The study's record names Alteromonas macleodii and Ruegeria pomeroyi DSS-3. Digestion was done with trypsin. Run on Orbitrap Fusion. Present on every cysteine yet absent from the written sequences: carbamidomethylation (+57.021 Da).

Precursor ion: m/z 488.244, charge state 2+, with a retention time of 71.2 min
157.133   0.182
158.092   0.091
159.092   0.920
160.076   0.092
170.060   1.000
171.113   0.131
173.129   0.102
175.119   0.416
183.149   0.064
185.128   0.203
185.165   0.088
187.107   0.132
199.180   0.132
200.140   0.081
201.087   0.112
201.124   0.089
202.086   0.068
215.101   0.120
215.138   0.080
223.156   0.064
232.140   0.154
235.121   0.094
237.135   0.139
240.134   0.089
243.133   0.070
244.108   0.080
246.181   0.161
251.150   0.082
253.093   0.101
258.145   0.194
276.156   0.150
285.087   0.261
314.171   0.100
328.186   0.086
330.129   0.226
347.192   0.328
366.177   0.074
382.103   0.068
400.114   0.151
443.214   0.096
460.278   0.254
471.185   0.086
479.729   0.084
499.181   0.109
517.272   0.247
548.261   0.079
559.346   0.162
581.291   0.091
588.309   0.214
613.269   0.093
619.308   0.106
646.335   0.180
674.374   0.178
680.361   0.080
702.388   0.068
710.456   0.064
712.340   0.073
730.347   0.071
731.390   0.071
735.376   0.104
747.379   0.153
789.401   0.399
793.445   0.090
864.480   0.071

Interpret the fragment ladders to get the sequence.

The neutral mass calculated from the precursor m/z 488.244 and charge 2+ is 974.473 Da.

y ions read from the C-terminal end; the starting point is water plus a proton (19.018):
y2 276.156: +257.138 = tentatively E + K, or R + T, order unknown
y3 347.192: +71.036 = A
y4 460.278: +113.086 = L/I
y5 559.346: +99.068 = V
y6 674.374: +115.028 = D
y7 789.401: +115.027 = D
Beyond the last y ion, up to the whole peptide (MH+): 186.08 = W

Sequence with mass gaps: WDDVLA[gap 257.138]. Leu and Ile weigh the same, so both are written L.

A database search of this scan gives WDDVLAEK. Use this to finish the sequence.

257.138: EK, 257.138 by calculation
Whole peptide: calculated 974.471 Da, measured 974.473.

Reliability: near certain
Peak assignments:
276.156  y2+
347.192  y3+
460.278  y4+
559.346  y5+
674.374  y6+
789.401  y7+
258.145  y2-H2O+
479.729  precursor-NH3++
314.171  LAE internal
328.186  DVL internal
330.129  DDV internal
443.214  DDVL internal
159.092  immonium W